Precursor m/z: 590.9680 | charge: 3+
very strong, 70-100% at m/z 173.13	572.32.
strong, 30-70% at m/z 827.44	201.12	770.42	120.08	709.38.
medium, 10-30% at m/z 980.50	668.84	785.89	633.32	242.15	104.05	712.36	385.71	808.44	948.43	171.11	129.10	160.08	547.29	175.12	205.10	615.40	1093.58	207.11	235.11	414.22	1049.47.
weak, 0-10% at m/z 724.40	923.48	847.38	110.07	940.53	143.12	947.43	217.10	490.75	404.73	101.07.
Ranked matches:
#1 TVFSAGDLGDVHPNSVR | 99%
Elemental formula: C76H119N23O26 | Calculated monoisotopic mass: 1769.8697 Da | Precursor error: +7.1 ppm | Intensity explained: 62% | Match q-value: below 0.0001 | Source protein: L-serine deaminase (DEACI_0847, A0A8S0WQN3) | Residues: 92-108 | Taxon: Acididesulfobacillus acetoxydans | Precursor neutral mass: 1769.882 Da | Order taken from the database: T1-V2, G6-D7, G9-D10, P13-V16
Assignments: 110.07 immonium H, 120.08 immonium F, 173.13 a2, 175.12 y1, 201.12 b2, 207.11 int. FS-CO, 217.10 int. FS-H2O, 235.11 int. FS, 404.73 y7²⁺, 490.75 y9²⁺, 547.29 y10²⁺, 572.32 y5, 633.32 y12²⁺, 668.84 y13²⁺, 709.38 y6, 712.36 y14²⁺, 785.89 y15²⁺, 808.44 y7, 980.50 y9, 1093.58 y10
Apparently also in the isolation window: GLALGPGGAELAR, 2+, precursor 591.34. Ions: 171.11 b2, 242.15 b3, 770.42 y8, 827.44 y9, 940.53 y10

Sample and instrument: The sample was sourced from Acididesulfobacillus acetoxydans. Recorded for this sample: strain: DSM 29876; material: cells; medium: anoxic basal medium with glycerol and yeast extract; time: mid-exponential phase; treatment: nitrate as electron acceptor (20 mM nitrate). Peptides were generated by digestion with trypsin. MS/MS on Orbitrap Exploris 480, fragmentation by HCD.